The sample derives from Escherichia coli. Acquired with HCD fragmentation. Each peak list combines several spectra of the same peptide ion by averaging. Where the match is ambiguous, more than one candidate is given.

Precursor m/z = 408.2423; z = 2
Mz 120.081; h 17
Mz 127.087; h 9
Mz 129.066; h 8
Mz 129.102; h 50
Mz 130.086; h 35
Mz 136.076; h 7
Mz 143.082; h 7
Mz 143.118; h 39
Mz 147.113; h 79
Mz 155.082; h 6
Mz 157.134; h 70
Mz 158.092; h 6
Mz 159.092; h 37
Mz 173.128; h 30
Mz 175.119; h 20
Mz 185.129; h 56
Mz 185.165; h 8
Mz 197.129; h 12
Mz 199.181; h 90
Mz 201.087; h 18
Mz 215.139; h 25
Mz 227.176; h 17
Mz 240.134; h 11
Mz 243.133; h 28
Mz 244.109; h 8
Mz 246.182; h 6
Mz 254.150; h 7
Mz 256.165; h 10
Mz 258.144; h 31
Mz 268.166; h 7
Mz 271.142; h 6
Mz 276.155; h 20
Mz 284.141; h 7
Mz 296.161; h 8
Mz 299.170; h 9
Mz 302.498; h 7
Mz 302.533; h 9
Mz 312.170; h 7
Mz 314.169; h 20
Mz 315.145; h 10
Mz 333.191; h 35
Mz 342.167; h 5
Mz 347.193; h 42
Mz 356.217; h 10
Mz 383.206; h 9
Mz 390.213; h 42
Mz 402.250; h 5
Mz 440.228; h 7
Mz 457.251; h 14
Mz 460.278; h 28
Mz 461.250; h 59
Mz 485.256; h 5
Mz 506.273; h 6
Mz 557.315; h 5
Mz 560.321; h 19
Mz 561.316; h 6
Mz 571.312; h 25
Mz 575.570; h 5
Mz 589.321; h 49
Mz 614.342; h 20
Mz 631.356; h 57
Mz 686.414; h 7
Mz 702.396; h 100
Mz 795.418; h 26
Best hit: IAAVAGWK [confident]
Theoretical neutral mass: 814.4701 Da | Explained intensity: 48% | Cleavages seen: 7 of 7
Explained peaks: 147.11 -> y1, 333.19 -> y2, 390.21 -> y3, 461.25 -> y4, 560.32 -> y5, 631.36 -> y6, 702.40 -> y7, 185.13 -> b2, 256.17 -> b3, 129.10 -> y1-H2O, 130.09 -> y1-NH3, 157.13 -> a2, 129.07 -> internal AG, 143.08 -> internal AA, 244.11 -> internal GW, 299.17 -> internal AVAG, 315.15 -> internal AGW, 159.09 -> Imm-W, 561.32 -> y5 13C